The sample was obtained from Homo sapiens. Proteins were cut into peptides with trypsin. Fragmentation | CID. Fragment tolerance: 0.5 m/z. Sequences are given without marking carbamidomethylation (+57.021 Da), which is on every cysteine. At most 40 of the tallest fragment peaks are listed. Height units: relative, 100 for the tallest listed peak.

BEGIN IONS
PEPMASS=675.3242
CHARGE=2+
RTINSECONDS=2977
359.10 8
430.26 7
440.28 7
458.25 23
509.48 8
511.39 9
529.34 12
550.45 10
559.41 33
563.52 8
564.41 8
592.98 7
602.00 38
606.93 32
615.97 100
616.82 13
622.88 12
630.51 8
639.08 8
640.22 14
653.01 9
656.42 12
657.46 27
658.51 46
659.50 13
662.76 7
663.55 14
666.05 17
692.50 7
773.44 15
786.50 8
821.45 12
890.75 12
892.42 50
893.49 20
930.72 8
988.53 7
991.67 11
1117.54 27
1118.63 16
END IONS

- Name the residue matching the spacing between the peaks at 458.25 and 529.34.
  The gap is 71.09, which matches alanine (A), residue mass 71.04.

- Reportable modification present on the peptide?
  None to report.

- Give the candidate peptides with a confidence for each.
  TGEAVAEKDSEIT - 0.99

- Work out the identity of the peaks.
  b4 at 359.10, a5 at 430.26, b5-H2O at 440.28, b5 at 458.25, b6-H2O at 511.39, b6 at 529.34, b11 2+ at 559.41, b12 2+ or y12-H2O 2+ at 615.97, b7 at 658.51, b7 isotope at 659.50, y6 at 692.50, b8 at 786.50, y7 at 821.45, y8 at 892.42, y8 isotope at 893.49, b10 at 988.53, y9 at 991.67, b11 at 1117.54, b11 isotope at 1118.63